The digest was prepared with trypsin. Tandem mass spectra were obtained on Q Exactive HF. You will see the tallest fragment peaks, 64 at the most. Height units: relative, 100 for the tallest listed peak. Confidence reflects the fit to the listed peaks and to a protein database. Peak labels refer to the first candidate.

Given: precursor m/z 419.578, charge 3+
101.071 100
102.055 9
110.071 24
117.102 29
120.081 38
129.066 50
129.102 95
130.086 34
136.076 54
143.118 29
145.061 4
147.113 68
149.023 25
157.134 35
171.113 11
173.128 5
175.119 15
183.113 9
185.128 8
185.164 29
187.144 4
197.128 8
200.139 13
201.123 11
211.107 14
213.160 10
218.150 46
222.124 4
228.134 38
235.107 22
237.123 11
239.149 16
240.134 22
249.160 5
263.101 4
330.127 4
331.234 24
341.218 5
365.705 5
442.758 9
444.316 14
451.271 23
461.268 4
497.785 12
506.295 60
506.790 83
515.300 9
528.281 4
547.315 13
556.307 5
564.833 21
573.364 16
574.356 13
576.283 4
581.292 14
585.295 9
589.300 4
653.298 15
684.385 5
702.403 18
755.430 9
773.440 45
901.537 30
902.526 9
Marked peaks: 147.113: y1, 218.150: y2, 331.234: y3, 444.316: y4, 573.364: y5, 702.403: y6, 773.440: y7, 901.537: y8, 451.271: y8++, 515.300: y9++, 564.833: y10++, 129.066: b2, 228.134: b3, 129.102: y1-H2O, 130.086: y1-NH3, 201.123: y2-NH3, 755.430: y7-H2O, 442.758: y8-NH3++, 506.295: y9-H2O++, 506.790: y9-NH3++, 101.071: a2, 200.139: a3, 143.118: internal AV-CO, 157.134: internal LA-CO, 171.113: internal AV, 185.128: internal LA, 330.127: internal AEE, 102.055: imm. E
Likeliest peptide: GAVQKAEEILAK [99%]
Elemental formula: C55H97N15O18 | Monoisotopic mass: 1255.7136 Da | Share of listed intensity explained: 66% | Neutral mass: 1255.712 Da